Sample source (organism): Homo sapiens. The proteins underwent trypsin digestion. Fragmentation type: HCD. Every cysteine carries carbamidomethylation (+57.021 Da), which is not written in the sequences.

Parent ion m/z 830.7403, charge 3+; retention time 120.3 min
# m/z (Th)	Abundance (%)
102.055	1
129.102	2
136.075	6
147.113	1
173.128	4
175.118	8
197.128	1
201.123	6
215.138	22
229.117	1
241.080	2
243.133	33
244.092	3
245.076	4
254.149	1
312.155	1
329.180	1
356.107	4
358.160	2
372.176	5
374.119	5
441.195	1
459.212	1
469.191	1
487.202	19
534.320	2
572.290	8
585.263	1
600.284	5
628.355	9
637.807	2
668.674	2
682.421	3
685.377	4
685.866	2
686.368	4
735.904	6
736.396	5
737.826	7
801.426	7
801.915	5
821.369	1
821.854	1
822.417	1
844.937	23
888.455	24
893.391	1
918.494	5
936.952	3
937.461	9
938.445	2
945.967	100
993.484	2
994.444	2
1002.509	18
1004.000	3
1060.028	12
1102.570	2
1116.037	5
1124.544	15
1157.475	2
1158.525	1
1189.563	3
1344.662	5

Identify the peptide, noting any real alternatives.
1. LEEDIN(deam)SSMTNSTAASRPPVTLR [very high, 99%]

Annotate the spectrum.
175.12 y1+, 682.42 y6+, 534.32 y10++, 628.36 y12++, 685.38 y13++, 735.90 y14++, 801.43 y15++, 844.94 y16++, 888.46 y17++, 945.97 y18++, 1002.51 y19++, 1060.03 y20++, 1124.54 y21++, 243.13 b2+, 372.18 b3+, 487.20 b4+, 600.28 b5+, 936.95 y18-H2O++, 937.46 y18-NH3++, 1116.04 y21-NH3++, 469.19 b4-H2O+, 215.14 a2+, 572.29 a5+, 173.13 internal VT-CO, 197.13 internal PV, 201.12 internal VT, 229.12 internal DI, 245.08 internal ED, 356.11 internal EED-H2O, 358.16 internal EDI, 374.12 internal EED, 102.06 imm. E

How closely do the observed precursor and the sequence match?
With a calculated m/z of 830.7429, the error comes to -3.1 ppm.

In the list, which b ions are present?
b2, b3, b4 and b5.